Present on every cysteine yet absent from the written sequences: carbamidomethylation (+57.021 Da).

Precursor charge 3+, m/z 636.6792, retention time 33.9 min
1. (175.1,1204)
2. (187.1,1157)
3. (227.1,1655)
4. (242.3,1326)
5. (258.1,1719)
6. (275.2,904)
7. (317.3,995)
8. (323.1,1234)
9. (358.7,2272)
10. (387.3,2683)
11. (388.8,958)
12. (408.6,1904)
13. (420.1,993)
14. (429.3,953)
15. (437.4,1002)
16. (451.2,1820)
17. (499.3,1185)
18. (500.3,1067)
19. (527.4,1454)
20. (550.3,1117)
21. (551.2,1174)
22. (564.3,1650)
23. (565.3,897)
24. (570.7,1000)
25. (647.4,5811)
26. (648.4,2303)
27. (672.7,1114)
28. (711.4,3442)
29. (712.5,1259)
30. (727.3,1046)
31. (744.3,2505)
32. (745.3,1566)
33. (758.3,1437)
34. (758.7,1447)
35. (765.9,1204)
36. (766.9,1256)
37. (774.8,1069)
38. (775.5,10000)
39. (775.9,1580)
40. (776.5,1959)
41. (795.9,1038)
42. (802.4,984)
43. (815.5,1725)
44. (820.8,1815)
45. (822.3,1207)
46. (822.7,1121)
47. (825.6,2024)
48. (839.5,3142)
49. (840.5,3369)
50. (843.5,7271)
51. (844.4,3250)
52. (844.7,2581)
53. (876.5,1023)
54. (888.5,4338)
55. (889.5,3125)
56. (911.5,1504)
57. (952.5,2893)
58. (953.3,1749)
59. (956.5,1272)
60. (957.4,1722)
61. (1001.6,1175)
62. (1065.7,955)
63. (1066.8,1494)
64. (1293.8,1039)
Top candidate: IKESTGQVLLQFLEM[+15.9949]R
How sure: very high, 99%
Modifications: oxidation on M15 | Calculated monoisotopic mass: 1907.0186 Da | Mass error: -1.5 ppm | Matched intensity: 33% | Cleavages seen: 10 of 15 | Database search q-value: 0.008 | From protein: Small ribosomal subunit protein uS4c (rps4, P48270) | Residues: 96-111 | Organism: Chlamydomonas reinhardtii | Stretches of unproven order: I1-K2, E3-G6, E14-M15
Peaks accounted for: 175.1 y1 +R, 451.2 y3 +EM[+15.9949], 564.3 y4 +L, 711.4 y5 +F, 839.5 y6 +Q, 952.5 y7 +L, 1065.7 y8 +L, 647.4 y10++ +QV, 242.3 b2 +IK, 744.3 b7, 843.5 b8 +V, 956.5 b9 +L, 712.5 y5 isotope, 745.3 b7 isotope, 844.4 b8 isotope, 953.3 y7 isotope

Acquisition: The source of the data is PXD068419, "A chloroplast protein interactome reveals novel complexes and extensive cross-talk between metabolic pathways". Sampled organism(s): Chlamydomonas reinhardtii. Sample conditions: material: cells; genotype: expressing Venus-3xFLAG-tagged chloroplast protein; treatment: anti-FLAG affinity purification; medium: TP medium, air bubbling, 150 umol photons m-2 s-1 light; extract: FLAG pull-down eluate, in-gel tryptic digest. Peptides were produced with trypsin as the protease. Spectrometer: Orbitrap Fusion Lumos. MS2 resolution: low (0.5 m/z tolerance).